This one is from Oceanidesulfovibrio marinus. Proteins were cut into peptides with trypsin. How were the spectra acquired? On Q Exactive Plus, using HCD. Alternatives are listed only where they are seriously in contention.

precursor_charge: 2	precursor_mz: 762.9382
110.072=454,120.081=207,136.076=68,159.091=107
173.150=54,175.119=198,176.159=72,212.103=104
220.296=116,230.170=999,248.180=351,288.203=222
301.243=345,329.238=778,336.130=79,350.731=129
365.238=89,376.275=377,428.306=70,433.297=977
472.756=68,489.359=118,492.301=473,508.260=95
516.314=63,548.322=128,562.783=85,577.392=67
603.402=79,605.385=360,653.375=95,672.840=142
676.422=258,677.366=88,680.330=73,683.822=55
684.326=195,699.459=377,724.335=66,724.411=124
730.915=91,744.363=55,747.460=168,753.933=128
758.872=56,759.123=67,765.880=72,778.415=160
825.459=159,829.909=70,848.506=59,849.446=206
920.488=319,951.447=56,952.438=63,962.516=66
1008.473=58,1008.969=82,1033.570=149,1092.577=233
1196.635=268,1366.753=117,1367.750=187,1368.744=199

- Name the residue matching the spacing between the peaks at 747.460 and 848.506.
  Here the gap is 101.046, a match for threonine (T) with its residue mass of 101.048.

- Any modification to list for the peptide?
  Yes, modified as follows: a TMT 6/10/11-plex tag on the N-terminus and a TMT 6/10/11-plex tag on K10.

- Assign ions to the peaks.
  376.275 y1+ | 433.297 y2+ | 548.322 y3+ | 677.366 y4+ | 778.415 y5+ | 849.446 y6+ | 920.488 y7+ | 1033.570 y8+ | 1196.635 y9+ | 329.238 b1+ | 492.301 b2+ | 605.385 b3+ | 676.422 b4+ | 747.460 b5+ | 848.506 b6+ | 1092.577 b8+ | 301.243 a1+ | 577.392 a3+ | 753.933 prec-H2O++ | 136.076 immonium Y | 230.170 whole tag

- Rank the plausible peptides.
  #1 (tmt)-VYIAATEDGK(tmt) - confident, 99%

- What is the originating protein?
  Uncharacterized protein (E8L03_06655, A0ABX6NFT3), residues 20 to 29 (not unique: other genes encoding it, 1).

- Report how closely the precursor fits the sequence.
  The error is +1.1 ppm relative to the theoretical m/z of 762.9373.

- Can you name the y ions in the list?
  y1, y2, y3, y4, y5, y6, y7, y8 and y9.